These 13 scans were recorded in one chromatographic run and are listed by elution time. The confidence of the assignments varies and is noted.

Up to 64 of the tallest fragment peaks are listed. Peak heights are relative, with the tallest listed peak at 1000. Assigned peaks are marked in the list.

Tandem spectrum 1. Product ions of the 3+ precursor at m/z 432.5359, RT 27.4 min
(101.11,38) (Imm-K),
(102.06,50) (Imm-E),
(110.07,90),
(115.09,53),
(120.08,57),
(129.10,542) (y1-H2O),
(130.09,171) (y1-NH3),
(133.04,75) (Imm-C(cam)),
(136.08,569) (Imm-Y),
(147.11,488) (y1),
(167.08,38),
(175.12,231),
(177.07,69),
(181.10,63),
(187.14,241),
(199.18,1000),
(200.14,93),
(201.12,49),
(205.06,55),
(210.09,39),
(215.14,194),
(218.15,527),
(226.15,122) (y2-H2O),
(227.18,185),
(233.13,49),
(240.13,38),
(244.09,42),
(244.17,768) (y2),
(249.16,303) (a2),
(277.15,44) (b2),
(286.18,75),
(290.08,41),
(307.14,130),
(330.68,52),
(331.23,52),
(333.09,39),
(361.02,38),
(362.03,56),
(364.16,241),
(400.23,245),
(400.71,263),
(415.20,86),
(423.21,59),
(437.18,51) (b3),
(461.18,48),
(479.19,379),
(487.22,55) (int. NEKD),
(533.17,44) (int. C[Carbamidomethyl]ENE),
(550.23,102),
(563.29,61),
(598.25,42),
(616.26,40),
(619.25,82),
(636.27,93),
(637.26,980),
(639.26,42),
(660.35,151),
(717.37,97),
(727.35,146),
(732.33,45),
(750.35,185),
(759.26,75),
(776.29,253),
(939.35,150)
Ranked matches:
1. LYC[Carbamidomethyl]ENEKDPK - 0.90
Backbone bonds with an ion: 4 of 9 | Species: Mus musculus | Order not fixed by the main ion series: L1-Y2, E4-D8
Apparently also in the isolation window: M[Oxidation]GPYPQR [z=2] - y1 175.12, b2 205.06, y3 400.23, y4 563.29, y5 660.35, y6 717.37

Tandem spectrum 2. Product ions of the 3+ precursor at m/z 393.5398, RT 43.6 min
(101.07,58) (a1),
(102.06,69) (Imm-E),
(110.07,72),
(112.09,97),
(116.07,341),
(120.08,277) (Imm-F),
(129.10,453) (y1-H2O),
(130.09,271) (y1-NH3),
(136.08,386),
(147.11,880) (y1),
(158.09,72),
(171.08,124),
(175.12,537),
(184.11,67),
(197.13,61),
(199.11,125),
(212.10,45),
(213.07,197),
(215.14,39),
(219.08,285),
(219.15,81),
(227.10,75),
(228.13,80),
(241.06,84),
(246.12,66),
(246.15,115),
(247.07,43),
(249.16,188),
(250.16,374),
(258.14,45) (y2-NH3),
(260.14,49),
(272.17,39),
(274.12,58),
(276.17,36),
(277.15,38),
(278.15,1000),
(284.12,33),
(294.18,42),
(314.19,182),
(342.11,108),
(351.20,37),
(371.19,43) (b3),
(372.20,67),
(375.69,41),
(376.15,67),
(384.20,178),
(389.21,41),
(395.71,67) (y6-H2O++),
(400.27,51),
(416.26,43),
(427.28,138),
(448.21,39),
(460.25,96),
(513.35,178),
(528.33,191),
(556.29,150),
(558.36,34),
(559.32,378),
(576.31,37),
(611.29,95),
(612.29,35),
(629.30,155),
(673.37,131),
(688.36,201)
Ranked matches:
1. QELEEFKQK - 0.35

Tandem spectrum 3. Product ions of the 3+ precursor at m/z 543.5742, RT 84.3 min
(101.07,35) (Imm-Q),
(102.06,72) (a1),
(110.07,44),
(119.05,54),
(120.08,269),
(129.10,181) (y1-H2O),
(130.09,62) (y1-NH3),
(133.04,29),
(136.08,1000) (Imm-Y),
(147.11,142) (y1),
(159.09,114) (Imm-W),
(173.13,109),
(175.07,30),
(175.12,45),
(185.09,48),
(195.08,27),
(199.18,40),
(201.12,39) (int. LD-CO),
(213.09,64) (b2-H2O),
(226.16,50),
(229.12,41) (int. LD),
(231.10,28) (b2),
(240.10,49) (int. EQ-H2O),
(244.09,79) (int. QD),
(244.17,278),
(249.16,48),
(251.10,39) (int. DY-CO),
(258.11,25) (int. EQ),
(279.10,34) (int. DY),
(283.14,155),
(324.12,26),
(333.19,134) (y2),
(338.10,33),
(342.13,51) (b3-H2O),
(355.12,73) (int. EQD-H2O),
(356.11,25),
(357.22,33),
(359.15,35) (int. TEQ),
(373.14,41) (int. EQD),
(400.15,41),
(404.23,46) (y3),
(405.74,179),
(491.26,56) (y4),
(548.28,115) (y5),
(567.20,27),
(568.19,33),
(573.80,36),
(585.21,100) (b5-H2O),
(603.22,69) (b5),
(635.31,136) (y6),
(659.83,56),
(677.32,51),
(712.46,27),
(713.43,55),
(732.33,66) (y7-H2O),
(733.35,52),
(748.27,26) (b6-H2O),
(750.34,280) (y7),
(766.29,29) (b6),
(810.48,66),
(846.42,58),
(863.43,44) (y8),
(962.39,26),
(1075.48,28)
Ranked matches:
1. ETEQDYLDSGSAWK - 0.99
Backbone bonds with an ion: 10 of 13 | Species: Mus musculus | Order not fixed by the main ion series: E1-T2, E3-D5

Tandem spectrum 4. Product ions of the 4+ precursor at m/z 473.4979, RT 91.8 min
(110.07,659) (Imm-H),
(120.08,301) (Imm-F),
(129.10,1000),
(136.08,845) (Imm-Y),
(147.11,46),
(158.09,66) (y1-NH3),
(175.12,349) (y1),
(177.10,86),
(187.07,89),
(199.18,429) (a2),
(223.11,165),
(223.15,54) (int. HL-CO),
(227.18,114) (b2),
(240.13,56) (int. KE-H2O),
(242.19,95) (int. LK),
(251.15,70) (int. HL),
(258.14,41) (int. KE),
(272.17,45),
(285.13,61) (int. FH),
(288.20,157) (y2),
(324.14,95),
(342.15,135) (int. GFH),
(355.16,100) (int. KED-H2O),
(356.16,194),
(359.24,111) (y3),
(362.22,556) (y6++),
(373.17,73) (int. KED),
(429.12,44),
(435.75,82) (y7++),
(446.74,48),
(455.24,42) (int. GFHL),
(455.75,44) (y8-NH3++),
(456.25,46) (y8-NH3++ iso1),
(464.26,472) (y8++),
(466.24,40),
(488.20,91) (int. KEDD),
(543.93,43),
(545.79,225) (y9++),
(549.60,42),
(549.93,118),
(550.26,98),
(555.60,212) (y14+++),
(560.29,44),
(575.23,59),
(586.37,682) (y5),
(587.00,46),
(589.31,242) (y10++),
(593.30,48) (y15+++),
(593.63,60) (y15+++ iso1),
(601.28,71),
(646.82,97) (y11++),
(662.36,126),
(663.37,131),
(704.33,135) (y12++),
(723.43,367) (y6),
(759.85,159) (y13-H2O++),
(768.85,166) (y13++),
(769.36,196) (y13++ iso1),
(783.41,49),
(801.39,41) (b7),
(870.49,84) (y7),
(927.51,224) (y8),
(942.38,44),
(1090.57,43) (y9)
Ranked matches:
1. LLKEDDSYGFHLNAIR - 0.99
Backbone bonds with an ion: 14 of 15 | Species: Mus musculus | Order not fixed by the main ion series: L12-N13

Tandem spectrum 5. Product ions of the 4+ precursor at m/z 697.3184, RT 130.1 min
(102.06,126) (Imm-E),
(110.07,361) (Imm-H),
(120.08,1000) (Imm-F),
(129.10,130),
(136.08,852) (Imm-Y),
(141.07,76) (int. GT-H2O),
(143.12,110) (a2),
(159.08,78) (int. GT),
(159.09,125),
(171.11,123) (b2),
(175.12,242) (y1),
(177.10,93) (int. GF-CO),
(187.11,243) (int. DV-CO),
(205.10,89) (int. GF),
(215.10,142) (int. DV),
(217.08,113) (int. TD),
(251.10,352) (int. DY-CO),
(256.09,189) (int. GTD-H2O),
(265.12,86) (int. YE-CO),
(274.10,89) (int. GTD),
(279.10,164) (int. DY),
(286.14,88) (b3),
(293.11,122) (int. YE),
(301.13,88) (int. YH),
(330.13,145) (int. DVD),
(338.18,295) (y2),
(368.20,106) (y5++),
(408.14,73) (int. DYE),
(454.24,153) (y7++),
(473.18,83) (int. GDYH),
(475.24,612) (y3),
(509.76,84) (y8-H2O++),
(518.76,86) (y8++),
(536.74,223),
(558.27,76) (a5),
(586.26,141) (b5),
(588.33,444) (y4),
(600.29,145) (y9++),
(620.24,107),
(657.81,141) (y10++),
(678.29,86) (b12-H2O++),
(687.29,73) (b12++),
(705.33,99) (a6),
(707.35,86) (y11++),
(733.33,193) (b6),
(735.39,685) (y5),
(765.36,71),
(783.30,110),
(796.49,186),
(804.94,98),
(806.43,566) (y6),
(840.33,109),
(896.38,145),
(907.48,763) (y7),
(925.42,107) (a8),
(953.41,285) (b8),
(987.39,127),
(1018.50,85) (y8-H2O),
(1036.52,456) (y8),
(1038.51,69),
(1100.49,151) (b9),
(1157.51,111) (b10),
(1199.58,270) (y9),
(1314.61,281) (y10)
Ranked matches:
1. LGDYHFYGFGTDVDYETAFIHYR - 0.99
Backbone bonds with an ion: 18 of 22 | Species: Mus musculus | Order not fixed by the main ion series: L1-G2, Y4-H5, Y7-G8, T11-D12

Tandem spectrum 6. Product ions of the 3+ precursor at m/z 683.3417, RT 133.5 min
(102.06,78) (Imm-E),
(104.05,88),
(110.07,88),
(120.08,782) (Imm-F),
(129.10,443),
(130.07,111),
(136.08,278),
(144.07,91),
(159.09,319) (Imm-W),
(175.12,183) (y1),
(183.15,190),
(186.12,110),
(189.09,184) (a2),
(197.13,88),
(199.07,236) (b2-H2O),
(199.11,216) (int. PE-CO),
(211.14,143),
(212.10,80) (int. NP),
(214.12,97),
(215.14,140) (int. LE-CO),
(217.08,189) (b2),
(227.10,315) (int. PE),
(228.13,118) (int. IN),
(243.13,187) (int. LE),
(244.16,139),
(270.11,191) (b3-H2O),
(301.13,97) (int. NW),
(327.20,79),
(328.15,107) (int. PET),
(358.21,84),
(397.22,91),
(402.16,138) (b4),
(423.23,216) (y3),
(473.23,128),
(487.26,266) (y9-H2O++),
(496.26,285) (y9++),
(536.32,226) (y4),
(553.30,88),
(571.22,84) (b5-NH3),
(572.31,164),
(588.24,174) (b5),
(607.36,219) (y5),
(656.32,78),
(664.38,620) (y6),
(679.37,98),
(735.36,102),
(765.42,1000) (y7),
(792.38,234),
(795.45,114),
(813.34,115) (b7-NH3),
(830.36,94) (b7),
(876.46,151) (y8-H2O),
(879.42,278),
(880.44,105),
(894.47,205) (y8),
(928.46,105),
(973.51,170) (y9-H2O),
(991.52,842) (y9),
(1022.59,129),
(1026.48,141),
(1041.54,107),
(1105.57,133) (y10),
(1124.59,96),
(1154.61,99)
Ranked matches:
1. DTANWLEINPETGAIFTR - 0.99
Backbone bonds with an ion: 13 of 17 | Species: Mus musculus | Order not fixed by the main ion series: D1-T2, A3-N4, L6-E7, F16-T17

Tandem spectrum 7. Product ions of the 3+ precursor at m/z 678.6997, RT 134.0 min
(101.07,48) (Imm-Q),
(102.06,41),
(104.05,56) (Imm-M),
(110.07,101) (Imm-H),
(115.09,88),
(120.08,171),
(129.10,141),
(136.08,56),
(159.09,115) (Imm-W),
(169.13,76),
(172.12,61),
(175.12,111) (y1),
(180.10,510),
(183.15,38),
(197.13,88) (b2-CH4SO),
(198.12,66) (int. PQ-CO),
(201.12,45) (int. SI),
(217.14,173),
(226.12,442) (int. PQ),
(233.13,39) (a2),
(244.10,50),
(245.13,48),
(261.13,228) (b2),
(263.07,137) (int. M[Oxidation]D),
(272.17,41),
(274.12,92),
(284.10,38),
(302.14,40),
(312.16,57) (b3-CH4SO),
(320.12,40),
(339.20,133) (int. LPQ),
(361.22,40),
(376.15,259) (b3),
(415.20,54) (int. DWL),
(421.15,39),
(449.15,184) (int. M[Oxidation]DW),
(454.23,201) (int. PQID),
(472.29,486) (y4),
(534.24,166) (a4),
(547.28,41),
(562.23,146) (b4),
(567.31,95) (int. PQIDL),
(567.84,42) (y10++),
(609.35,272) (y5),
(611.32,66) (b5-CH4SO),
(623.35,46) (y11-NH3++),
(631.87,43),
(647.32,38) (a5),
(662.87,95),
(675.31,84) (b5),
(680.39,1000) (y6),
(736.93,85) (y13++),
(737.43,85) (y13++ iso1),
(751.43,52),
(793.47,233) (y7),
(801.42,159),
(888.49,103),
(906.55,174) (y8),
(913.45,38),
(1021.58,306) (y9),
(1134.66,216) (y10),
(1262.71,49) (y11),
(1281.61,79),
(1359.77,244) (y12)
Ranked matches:
1. IM[Oxidation]DWLPQIDLLAHPSIR - 0.99
Backbone bonds with an ion: 13 of 16 | Species: Mus musculus | Order not fixed by the main ion series: I1-M2, P14-I16

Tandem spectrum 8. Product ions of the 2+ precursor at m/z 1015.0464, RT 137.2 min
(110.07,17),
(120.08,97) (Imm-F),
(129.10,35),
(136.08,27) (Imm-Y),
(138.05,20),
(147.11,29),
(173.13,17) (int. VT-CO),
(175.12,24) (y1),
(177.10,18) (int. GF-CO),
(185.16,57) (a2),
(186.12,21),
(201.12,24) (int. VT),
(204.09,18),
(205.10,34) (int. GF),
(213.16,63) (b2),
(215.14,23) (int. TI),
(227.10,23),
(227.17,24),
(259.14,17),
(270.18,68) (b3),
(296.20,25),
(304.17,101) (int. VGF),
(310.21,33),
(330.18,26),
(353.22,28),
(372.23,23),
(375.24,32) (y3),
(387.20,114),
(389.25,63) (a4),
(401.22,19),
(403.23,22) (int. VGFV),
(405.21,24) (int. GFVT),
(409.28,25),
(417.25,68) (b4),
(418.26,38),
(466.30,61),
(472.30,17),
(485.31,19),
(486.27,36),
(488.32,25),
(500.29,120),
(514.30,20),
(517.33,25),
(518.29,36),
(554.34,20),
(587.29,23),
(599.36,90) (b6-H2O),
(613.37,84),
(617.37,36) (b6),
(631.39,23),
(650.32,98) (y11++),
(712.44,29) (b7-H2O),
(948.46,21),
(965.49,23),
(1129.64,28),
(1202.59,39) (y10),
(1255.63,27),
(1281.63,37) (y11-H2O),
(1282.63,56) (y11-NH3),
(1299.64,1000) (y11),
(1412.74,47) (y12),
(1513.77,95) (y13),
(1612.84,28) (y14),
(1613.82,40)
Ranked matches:
1. LVGFVTIPPTYTMSFLSR - 0.99
Backbone bonds with an ion: 9 of 17 | Species: Mus musculus | Order not fixed by the main ion series: L1-V2, P9-F15, L16-S17

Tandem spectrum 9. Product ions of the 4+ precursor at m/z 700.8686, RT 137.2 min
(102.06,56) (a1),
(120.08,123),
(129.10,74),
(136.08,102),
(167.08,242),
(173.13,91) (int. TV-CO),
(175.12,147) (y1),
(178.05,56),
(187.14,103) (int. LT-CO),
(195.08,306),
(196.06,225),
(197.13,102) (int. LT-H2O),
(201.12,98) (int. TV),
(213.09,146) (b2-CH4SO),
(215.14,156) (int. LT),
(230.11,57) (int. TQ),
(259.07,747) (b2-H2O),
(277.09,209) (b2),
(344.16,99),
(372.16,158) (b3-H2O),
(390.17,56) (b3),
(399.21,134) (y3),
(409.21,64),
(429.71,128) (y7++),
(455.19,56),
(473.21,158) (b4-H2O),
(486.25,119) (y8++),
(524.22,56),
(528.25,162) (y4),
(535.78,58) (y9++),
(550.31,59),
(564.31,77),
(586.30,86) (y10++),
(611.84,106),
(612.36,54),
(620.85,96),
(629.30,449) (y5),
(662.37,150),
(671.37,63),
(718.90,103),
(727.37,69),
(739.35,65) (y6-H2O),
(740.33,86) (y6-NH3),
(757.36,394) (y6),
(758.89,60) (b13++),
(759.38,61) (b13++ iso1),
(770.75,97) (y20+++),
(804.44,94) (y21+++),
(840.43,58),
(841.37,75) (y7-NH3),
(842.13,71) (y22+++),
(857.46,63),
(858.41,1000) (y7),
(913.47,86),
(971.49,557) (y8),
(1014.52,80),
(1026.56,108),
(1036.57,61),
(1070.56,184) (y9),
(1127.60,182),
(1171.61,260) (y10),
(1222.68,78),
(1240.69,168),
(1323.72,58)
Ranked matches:
1. EM[Oxidation]LTSVNVRLEDLITVITQTESHR - 0.99
Backbone bonds with an ion: 13 of 23 | Species: Mus musculus | Order not fixed by the main ion series: E1-M2, S5-L13, S22-H23

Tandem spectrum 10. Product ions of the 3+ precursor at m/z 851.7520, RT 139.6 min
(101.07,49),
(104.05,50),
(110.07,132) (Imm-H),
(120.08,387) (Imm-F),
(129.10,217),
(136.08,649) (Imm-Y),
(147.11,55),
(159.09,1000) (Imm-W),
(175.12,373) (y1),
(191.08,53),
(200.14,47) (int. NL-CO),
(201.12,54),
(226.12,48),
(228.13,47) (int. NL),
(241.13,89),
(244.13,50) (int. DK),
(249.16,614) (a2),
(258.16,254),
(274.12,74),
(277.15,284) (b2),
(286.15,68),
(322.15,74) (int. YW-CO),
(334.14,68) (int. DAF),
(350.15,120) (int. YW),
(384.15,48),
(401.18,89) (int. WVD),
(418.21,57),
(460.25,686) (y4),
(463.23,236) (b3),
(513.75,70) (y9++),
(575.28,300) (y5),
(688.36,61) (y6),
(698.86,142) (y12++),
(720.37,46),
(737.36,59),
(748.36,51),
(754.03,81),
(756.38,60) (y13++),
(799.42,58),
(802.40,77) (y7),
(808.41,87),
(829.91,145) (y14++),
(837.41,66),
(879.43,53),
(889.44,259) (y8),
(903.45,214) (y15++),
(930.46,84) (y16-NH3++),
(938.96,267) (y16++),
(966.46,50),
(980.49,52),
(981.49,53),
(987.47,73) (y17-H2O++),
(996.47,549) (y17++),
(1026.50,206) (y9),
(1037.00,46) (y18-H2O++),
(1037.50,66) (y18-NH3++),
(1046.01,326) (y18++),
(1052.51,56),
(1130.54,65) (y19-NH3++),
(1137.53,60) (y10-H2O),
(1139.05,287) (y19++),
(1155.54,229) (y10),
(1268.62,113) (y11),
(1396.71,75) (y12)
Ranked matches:
1. LYWVDAFFDKIEHSNLDGLDR - 0.99
Backbone bonds with an ion: 17 of 20 | Species: Mus musculus | Order not fixed by the main ion series: L1-Y2, G18-D20

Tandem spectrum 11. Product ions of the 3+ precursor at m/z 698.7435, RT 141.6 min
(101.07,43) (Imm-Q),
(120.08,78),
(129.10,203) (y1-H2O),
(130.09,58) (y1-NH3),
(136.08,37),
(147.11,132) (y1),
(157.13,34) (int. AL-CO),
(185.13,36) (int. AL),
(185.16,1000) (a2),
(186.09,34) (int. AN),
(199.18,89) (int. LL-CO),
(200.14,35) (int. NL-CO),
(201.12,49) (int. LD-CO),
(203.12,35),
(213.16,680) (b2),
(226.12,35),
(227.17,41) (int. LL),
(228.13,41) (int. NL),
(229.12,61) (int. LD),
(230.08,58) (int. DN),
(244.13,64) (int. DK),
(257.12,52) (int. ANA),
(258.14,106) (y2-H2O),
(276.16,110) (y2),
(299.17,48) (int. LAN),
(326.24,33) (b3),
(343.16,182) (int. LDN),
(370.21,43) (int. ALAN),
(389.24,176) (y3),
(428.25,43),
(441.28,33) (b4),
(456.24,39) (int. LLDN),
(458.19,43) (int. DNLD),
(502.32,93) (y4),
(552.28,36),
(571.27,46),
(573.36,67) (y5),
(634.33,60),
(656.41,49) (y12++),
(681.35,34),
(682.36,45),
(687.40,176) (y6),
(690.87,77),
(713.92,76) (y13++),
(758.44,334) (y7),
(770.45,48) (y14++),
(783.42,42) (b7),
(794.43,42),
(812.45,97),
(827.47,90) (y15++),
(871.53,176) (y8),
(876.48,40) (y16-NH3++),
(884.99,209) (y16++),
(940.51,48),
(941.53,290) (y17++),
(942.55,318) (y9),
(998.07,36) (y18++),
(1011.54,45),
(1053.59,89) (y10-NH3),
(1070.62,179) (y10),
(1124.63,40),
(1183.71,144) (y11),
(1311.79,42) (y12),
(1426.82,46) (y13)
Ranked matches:
1. VLLDNLDKLQALANALLEK - 0.99
Backbone bonds with an ion: 18 of 18 | Species: Mus musculus | Order not fixed by the main ion series: none

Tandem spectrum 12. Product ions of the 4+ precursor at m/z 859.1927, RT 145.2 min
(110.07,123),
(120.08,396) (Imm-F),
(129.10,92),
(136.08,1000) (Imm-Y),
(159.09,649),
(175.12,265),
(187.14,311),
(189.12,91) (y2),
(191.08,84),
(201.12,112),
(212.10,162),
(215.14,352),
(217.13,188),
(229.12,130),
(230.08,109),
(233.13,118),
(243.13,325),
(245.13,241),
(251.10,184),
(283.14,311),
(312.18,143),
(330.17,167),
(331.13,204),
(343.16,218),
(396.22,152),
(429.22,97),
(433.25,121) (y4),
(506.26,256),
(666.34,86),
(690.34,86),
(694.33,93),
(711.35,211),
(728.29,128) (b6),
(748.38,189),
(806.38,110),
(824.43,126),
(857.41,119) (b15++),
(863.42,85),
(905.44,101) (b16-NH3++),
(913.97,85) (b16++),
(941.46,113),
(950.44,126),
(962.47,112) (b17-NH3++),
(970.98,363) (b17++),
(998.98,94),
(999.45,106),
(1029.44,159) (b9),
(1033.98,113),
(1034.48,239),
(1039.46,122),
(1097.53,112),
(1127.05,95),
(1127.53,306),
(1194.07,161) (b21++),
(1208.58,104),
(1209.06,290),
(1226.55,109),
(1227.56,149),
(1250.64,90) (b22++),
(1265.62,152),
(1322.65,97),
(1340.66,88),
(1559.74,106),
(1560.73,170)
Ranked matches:
1. [Gln->pyro-Glu]-QSREEDTSLKLENLSLNPYEGLLLQFPFVA - 0.90
Backbone bonds with an ion: 9 of 29 | Species: Mus musculus | Order not fixed by the main ion series: Q1-D6, T7-L9, K10-S15, P18-G21, L23-F26, P27-F28, V29-A30
Apparently also in the isolation window: IEWPNAITIDYTNDLLYWADAHLGYIEFSDLEGHHR [z=5] - y1 175.12, b2 243.13, y2 312.18, b3 429.22, y4 506.26, b6 711.35, y6 748.38, b7 824.43, y7 863.42

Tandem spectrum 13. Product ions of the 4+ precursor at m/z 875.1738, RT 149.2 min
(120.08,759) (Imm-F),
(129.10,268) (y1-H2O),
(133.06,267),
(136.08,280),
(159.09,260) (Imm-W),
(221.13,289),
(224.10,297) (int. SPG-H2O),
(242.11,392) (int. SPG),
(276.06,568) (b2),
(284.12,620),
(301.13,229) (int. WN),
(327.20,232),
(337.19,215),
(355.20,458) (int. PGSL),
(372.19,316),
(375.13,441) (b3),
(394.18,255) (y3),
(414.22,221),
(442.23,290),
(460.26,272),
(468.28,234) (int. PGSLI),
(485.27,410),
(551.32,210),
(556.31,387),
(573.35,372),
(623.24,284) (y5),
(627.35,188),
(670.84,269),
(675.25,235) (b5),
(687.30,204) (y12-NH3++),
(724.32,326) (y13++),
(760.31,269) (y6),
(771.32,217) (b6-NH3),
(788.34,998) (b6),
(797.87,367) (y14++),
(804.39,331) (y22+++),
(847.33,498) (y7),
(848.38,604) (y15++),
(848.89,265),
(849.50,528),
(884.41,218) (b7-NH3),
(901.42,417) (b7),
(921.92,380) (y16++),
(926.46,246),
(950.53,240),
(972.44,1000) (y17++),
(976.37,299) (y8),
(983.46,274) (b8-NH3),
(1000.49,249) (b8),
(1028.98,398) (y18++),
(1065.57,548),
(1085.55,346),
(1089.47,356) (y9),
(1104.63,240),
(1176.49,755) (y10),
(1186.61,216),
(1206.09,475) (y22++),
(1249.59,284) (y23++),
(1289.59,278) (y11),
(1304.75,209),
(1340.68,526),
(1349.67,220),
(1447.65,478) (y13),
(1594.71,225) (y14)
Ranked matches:
1. DC[Carbamidomethyl]VWNLLVSPGSLITFTFGTLSLESHNDC[Carbamidomethyl]SK - 0.99
Backbone bonds with an ion: 21 of 30 | Species: Mus musculus | Order not fixed by the main ion series: D1-C2, W4-N5, P10-L13, G19-T20, N27-D28, C29-K31

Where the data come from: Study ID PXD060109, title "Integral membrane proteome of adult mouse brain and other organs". The origin of the sample is Mus musculus. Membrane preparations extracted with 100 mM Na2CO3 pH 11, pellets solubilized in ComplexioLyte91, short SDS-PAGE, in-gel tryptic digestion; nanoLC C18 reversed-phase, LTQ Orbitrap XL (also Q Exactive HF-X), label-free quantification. Recorded for this sample: genotype: wild type; material: kidney; extract: integral membrane fraction (carbonate-extracted); time: adult. Digest: trypsin.